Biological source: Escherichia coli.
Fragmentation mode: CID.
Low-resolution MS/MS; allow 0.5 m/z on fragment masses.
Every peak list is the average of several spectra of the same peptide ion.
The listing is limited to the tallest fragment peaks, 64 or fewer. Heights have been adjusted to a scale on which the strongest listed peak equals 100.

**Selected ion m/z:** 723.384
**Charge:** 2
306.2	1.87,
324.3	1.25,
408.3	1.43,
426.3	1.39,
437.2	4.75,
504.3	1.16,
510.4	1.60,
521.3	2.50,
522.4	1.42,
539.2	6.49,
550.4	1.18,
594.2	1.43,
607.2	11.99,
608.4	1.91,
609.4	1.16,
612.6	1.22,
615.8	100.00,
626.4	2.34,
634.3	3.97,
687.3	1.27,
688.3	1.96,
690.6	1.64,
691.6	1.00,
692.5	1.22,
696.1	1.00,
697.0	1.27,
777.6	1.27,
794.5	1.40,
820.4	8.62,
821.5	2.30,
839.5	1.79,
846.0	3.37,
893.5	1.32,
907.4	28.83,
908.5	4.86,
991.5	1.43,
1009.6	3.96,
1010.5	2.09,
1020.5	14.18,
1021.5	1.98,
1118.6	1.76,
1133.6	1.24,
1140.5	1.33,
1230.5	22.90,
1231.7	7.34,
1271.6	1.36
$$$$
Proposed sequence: SQPLLSVNGLMMR
Reliability: 0.99
Mods: none
Explained intensity: 82%
Bond coverage: 6 of 12
Species: Escherichia coli
Residues whose order the peaks leave open: S1-Q2, P3-L4, V7-N8, G9-L10, M11-R13
Identified fragments:
615.8  y11++
907.4  y8
1230.5  y11
1020.5  y9
607.2  y5
820.4  y7
1231.7  y11 isotope
539.2  b5
908.5  y8 isotope
437.2  y3
1009.6  b10
521.3  b5-H2O
626.4  b6
1010.5  b10 isotope
1021.5  y9 isotope